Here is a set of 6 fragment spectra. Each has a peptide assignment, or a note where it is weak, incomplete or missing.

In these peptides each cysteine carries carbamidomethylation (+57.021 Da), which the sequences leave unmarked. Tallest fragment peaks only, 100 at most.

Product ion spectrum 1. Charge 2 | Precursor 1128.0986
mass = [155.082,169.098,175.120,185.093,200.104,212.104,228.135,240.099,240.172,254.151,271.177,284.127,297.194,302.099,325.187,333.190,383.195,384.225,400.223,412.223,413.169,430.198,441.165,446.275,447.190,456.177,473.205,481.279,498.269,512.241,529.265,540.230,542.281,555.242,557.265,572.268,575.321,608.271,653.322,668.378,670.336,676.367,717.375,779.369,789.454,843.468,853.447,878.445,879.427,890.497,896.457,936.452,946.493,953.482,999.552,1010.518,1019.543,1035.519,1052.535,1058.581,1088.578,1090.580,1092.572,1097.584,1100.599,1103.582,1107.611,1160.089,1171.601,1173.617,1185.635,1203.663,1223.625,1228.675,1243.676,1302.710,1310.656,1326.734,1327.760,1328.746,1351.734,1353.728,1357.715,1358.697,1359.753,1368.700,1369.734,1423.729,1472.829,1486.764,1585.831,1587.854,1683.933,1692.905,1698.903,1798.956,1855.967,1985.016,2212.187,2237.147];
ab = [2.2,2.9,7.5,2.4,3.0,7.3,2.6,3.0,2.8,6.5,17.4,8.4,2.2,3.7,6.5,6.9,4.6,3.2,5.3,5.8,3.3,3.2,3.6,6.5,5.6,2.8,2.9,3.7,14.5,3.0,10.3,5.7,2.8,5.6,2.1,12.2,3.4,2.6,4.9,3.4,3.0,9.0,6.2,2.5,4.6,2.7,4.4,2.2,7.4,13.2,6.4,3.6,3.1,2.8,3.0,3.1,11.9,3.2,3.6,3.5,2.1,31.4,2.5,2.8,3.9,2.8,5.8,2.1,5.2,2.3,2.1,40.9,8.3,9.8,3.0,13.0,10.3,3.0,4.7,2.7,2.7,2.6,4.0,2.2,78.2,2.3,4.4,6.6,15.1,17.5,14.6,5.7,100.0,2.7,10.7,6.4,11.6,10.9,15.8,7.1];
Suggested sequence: VK(carb)EGDPNIGVIAETLTELGTR
Confidence in the match: tentative, 55%
Alternative assignments: (carb)-VKEGDPNIGVIAETLTELGTR, speculative, 35%
Labelled peaks for the first candidate:
- y1, 175.120
- y3, 333.190
- y4, 446.275
- y5, 575.321
- y6, 676.367
- y7, 789.454
- y8, 890.497
- y9, 1019.543
- y10, 1090.580
- y11, 1203.663
- y12, 1302.710
- y13, 1359.753
- y14, 1472.829
- y16, 1683.933
- y17, 1798.956
- y18, 1855.967
- y19, 1985.016
- b2, 271.177
- b3, 400.223
- b5, 572.268
- b8, 896.457
- b9, 953.482
- b10, 1052.535
- y11-H2O, 1185.635
- b2-NH3, 254.151
- b3-NH3, 383.195
- b5-NH3, 555.242
- b8-H2O, 878.445
- b8-NH3, 879.427
- b9-NH3, 936.452
- b10-NH3, 1035.519
- PN internal, 212.104
- NI internal, 228.135
- EGD internal, 302.099
- PNI internal, 325.187
- NIGV internal, 384.225
- K(carb)EGD internal, 473.205
- PNIGV internal, 481.279

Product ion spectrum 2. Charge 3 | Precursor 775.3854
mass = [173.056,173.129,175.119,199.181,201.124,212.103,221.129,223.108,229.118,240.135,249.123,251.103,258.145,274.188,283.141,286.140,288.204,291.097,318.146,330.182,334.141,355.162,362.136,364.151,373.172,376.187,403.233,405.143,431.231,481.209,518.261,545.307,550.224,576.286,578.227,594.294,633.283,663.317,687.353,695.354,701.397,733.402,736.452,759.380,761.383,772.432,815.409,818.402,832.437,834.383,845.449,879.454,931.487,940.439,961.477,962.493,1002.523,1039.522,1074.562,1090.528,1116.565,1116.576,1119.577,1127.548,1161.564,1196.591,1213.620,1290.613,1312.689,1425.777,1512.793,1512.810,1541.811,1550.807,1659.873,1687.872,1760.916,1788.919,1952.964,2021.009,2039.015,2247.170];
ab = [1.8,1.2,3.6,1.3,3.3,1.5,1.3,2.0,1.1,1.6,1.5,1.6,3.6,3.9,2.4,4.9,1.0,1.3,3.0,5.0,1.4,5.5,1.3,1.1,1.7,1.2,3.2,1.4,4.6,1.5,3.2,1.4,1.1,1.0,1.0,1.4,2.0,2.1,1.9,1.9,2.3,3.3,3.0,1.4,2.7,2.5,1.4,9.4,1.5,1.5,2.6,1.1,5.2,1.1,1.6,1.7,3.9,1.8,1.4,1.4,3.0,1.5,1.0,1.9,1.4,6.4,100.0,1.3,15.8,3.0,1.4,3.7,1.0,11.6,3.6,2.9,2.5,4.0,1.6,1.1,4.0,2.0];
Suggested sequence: DGISYT(fo)FSIVPNALGKDDEVR
Confidence in the match: fair, 70%
Alternative assignments: DGISYTFS(fo)IVPNALGKDDEVR, speculative, 15%
Labelled peaks for the first candidate:
- y1, 175.119
- y2, 274.188
- y3, 403.233
- y4, 518.261
- y5, 633.283
- y6, 761.383
- y7, 818.402
- y8, 931.487
- y9, 1002.523
- y10, 1116.565
- y11, 1213.620
- y12, 1312.689
- y13, 1425.777
- y14, 1512.810
- y15, 1659.873
- y16, 1788.919
- y18, 2039.015
- b2, 173.056
- b3, 286.140
- b4, 373.172
- y11-NH3, 1196.591
- y18-H2O, 2021.009
- b4-H2O, 355.162
- a3, 258.145
- IS-CO internal, 173.129
- IS internal, 201.124
- PN internal, 212.103
- SY-CO internal, 223.108
- EV internal, 229.118
- SY internal, 251.103
- PNA internal, 283.141
- T(fo)FS internal, 364.151

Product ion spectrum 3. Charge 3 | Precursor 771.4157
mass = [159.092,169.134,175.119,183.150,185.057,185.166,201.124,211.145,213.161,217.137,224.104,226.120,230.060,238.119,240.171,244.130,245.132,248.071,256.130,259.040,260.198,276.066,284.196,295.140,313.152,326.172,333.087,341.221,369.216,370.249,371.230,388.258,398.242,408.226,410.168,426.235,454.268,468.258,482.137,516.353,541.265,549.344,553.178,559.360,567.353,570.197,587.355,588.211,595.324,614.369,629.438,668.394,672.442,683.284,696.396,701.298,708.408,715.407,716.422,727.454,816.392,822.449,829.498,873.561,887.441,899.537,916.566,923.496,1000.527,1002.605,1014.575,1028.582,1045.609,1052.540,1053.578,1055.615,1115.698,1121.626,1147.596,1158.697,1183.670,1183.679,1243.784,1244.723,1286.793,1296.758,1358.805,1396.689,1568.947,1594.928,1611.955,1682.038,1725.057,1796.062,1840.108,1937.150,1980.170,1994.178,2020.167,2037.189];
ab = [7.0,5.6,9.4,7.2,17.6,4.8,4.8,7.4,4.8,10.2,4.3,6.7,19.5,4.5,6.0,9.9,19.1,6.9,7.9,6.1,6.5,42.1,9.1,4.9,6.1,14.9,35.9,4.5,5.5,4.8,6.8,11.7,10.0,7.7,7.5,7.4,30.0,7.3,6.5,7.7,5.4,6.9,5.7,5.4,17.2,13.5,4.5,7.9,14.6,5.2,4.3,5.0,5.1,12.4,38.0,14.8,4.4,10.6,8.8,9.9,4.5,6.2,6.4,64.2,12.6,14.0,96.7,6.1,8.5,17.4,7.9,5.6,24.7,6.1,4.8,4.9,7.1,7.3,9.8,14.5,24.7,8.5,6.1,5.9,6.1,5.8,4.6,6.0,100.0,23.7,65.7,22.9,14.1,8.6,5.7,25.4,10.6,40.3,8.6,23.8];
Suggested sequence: CDGPSALPLDKLEPFLK(carb)QIK
Confidence in the match: good, 85%
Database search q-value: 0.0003; Order not fixed by the main ion series: C1-D2, P4-S5, P8-D10, P14-F15, I19-K20
Labelled peaks:
- y2, 260.198
- y3, 388.258
- y4, 559.360
- y5, 672.442
- y7, 916.566
- y8, 1045.609
- y9, 1158.697
- y10, 1286.793
- y13, 1611.955
- y14, 1725.057
- y15, 1796.062
- y17, 1980.170
- y18, 2037.189
- b2, 276.066
- b3, 333.087
- b6, 588.211
- b7, 701.298
- b13, 1396.689
- y3-H2O, 370.249
- y3-NH3, 371.230
- y7-NH3, 899.537
- y8-NH3, 1028.582
- y13-NH3, 1594.928
- y18-NH3, 2020.167
- b6-H2O, 570.197
- b7-H2O, 683.284
- a2, 248.071
- PSA-H2O internal, 238.119
- PSA internal, 256.130
- GPSA internal, 313.152
- PLD internal, 326.172
- PSAL internal, 369.216
- PLDK internal, 454.268
- PLDKL internal, 567.353
- PLDKLE internal, 696.396

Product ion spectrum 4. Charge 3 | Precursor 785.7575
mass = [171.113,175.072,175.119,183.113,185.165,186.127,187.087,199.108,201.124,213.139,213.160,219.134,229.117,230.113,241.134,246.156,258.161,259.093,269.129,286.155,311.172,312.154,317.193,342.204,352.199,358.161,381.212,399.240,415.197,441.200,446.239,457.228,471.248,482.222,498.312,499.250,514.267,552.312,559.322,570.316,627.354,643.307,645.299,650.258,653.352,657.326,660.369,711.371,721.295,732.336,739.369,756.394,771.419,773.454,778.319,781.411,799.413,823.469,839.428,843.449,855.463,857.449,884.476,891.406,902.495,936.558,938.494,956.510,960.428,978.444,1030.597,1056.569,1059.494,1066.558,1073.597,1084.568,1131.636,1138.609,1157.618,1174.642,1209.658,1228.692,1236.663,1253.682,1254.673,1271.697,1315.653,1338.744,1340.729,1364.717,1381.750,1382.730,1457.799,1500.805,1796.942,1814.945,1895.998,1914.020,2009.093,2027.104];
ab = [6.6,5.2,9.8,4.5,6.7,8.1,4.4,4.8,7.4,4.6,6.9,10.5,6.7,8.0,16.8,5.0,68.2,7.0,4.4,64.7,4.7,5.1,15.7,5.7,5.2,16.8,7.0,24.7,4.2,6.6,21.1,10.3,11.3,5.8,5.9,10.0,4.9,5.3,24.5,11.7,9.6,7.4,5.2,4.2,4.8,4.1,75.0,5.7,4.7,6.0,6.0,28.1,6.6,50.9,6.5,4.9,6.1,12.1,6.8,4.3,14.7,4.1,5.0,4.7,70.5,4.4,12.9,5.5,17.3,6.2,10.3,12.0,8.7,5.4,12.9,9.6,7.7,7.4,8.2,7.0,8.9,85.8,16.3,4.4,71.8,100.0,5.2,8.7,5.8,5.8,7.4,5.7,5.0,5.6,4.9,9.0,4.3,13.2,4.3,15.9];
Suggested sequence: WVIVEEVTQPTK(carb)EITLEAAR
Confidence in the match: good, 90%
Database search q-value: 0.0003; Order not fixed by the main ion series: W1-V2
Labelled peaks:
- y1, 175.119
- y2, 246.156
- y3, 317.193
- y4, 446.239
- y5, 559.322
- y6, 660.369
- y7, 773.454
- y8, 902.495
- y9, 1073.597
- y10, 1174.642
- y11, 1271.697
- y13, 1500.805
- b2, 286.155
- b3, 399.240
- b4, 498.312
- b5, 627.354
- b6, 756.394
- b7, 855.463
- b8, 956.510
- b9, 1084.568
- b15, 1796.942
- y9-NH3, 1056.569
- y10-NH3, 1157.618
- y11-H2O, 1253.682
- y11-NH3, 1254.673
- y12-H2O, 1381.750
- y12-NH3, 1382.730
- b8-H2O, 938.494
- b9-H2O, 1066.558
- a2, 258.161
- PT-CO internal, 171.113
- VT-H2O internal, 183.113
- VI-CO internal, 185.165
- PT internal, 199.108
- VT internal, 201.124
- VI internal, 213.160
- VE internal, 229.117
- TQ internal, 230.113
- EE internal, 259.093
- IVE internal, 342.204
- VEE internal, 358.161
- VEEV internal, 457.228
- IVEE internal, 471.248
- PTK(carb)E internal, 499.250

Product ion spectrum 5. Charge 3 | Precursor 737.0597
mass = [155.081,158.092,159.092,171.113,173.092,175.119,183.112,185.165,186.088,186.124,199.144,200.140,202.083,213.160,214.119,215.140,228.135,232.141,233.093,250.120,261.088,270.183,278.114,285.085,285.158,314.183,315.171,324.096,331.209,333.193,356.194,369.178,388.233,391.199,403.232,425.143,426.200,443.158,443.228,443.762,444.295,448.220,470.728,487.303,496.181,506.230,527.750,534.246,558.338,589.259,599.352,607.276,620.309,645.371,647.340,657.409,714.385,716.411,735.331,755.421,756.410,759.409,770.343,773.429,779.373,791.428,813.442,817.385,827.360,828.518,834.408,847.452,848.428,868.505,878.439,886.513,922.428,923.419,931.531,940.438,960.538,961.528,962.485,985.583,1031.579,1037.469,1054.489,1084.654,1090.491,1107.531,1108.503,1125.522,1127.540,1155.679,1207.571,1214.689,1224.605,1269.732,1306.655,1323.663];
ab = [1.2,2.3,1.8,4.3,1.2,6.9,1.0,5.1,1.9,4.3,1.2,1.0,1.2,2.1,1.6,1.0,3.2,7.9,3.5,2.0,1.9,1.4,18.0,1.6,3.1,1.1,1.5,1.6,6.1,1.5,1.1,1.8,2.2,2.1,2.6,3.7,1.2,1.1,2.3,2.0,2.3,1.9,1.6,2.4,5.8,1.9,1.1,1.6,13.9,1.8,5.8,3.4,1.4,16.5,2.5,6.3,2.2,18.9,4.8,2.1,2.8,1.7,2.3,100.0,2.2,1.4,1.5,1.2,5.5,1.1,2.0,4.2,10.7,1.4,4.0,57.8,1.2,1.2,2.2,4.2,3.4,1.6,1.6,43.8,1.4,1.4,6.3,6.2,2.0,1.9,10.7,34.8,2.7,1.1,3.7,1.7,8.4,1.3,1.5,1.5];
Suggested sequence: YNIDTYGLNAVVIGASNIVGR
Confidence in the match: firm, 99%
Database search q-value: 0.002; Order not fixed by the main ion series: Y1-N2
Labelled peaks:
- y1, 175.119
- y2, 232.141
- y3, 331.209
- y4, 444.295
- y5, 558.338
- y6, 645.371
- y7, 716.411
- y8, 773.429
- y9, 886.513
- y9²⁺, 443.762
- y10, 985.583
- y11, 1084.654
- y12, 1155.679
- y13, 1269.732
- b2, 278.114
- b3, 391.199
- b4, 506.230
- b5, 607.276
- b6, 770.343
- b7, 827.360
- b8, 940.438
- b9, 1054.489
- b10, 1125.522
- b11, 1224.605
- b12, 1323.663
- y1-NH3, 158.092
- y3-NH3, 314.183
- y8-H2O, 755.421
- y8-NH3, 756.410
- y9-H2O, 868.505
- b2-NH3, 261.088
- b5-H2O, 589.259
- b8-H2O, 922.428
- b8-NH3, 923.419
- b9-NH3, 1037.469
- b10-NH3, 1108.503
- b11-NH3, 1207.571
- a2, 250.120
- GL internal, 171.113
- VI-CO internal, 185.165
- NA internal, 186.088
- VV internal, 199.144
- NI-CO internal, 200.140
- SN internal, 202.083
- VI internal, 213.160
- NI internal, 228.135
- AVV internal, 270.183
- GLN internal, 285.158
- GLNA internal, 356.194
- YGLN internal, 448.220

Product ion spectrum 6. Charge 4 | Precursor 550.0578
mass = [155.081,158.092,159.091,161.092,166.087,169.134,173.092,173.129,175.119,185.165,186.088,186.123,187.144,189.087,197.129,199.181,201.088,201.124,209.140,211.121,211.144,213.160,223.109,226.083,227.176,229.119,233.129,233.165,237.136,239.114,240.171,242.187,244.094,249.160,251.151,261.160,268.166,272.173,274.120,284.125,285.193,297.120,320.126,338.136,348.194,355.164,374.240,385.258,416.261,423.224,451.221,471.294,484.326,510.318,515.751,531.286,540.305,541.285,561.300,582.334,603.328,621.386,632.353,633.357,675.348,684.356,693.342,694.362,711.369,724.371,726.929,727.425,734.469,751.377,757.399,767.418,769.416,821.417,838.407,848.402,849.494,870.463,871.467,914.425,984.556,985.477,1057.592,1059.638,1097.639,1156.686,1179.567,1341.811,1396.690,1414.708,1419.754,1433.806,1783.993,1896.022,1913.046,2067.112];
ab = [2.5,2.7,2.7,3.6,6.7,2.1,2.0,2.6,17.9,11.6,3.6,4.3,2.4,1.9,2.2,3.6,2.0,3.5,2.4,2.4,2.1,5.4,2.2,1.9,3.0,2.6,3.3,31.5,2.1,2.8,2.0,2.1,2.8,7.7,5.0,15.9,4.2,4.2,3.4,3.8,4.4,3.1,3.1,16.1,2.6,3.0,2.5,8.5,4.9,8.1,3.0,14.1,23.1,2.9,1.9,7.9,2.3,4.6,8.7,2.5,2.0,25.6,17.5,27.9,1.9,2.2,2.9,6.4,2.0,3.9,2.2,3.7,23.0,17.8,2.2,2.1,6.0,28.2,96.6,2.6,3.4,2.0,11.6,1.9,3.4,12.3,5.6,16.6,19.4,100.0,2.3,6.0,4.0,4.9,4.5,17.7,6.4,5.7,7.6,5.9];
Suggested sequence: IK(carb)EANEQGKPPLDIHVLPR
Confidence in the match: good, 85%
Alternative assignments: (carb)-IKEANEQGKPPLDIHVLPR, speculative, 5%
Order not fixed by the main ion series: I1-K2, A4-Q7, G8-K9, P11-L12
Labelled peaks for the first candidate:
- y1, 175.119
- y2, 272.173
- y3, 385.258
- y4, 484.326
- y5, 621.386
- y6, 734.469
- y7, 849.494
- y9, 1059.638
- y10, 1156.686
- y12, 1341.811
- y16, 1783.993
- y17, 1913.046
- b2, 285.193
- y1-NH3, 158.092
- y13-NH3²⁺, 726.929
- y17-NH3, 1896.022
- y18-NH3, 2067.112
- b2-NH3, 268.166
- b7-H2O, 838.407
- EA-CO internal, 173.092
- VL-CO internal, 185.165
- AN internal, 186.088
- GK internal, 186.123
- EA internal, 201.088
- LD-CO internal, 201.124
- HV-CO internal, 209.140
- PL internal, 211.144
- VL internal, 213.160
- NE-H2O internal, 226.083
- LD internal, 229.119
- HV internal, 237.136
- NE internal, 244.094
- IH internal, 251.151
- PPLD internal, 423.224
- y13-NH3²⁺ isotope, 727.425

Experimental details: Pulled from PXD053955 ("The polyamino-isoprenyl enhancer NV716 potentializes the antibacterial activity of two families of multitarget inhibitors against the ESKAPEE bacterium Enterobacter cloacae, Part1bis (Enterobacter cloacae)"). Organism(s): Enterobacter cloacae. The digest was prepared with trypsin. Spectra were acquired on Q Exactive Plus. Processing: isotope clusters collapsed and converted to charge 1; other peaks left as measured.